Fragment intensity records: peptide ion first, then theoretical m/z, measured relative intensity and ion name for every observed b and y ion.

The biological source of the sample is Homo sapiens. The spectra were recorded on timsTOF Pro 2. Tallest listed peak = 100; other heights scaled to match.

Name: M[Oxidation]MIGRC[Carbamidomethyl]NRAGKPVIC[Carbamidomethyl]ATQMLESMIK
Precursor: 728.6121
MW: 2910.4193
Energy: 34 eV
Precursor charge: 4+
260.20, 40% <y2>
391.24, 27% <y3>
478.27, 54% <y4>
607.31, 34% <y5>
712.85, 100% <y12²⁺>
720.40, 54% <y6>
744.37, 55% <b13²⁺>
800.92, 50% <b14²⁺>
851.44, 26% <y7>
903.47, 41% <y16²⁺>
916.45, 34% <b16²⁺>
979.50, 47% <y8>
1031.00, 27% <b18²⁺>
1080.54, 45% <y9>
1096.52, 19% <b19²⁺>
1151.58, 21% <y10>
1311.61, 52% <y11>

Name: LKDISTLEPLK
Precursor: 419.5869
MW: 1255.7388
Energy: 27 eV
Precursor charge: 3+
357.25, 72% <y3>
486.29, 44% <y4>
572.33, 89% <y10²⁺>
599.38, 44% <y5>
658.38, 39% <b6>
700.42, 100% <y6>
771.46, 41% <b7>

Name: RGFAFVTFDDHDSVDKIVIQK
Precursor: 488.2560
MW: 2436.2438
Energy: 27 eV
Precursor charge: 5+
361.20, 64% <b3>
388.26, 100% <y3>
432.24, 83% <b4>
471.80, 88% <y8²⁺>
487.32, 46% <y4>
579.30, 99% <b5>
600.41, 56% <y5>
678.37, 57% <b6>
698.88, 45% <y12²⁺>
756.39, 27% <y13²⁺>
829.92, 89% <y14²⁺>
843.53, 62% <y7>
880.45, 71% <y15²⁺>

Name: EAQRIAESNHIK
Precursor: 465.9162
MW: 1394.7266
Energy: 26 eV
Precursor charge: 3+
260.20, 37% <y2>
299.67, 77% <y5²⁺>
397.26, 35% <y3>
399.71, 3% <y7²⁺>
443.22, 59% <b8²⁺>
485.25, 24% <b4>
511.30, 35% <y4>
534.30, 42% <y9²⁺>
568.78, 33% <b10²⁺>
598.33, 100% <y5>
625.32, 34% <b11²⁺>
633.85, 35% <y11²⁺>
669.37, 26% <b6>
727.37, 37% <y6>
798.41, 56% <y7>
999.49, 16% <b9>

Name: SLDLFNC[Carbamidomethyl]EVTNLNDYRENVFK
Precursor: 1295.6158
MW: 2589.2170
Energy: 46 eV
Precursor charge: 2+
294.18, 100% <y2>
690.35, 59% <b6>
955.50, 43% <y7>
1293.58, 26% <b11>
1297.65, 57% <y10>
1611.81, 38% <y13>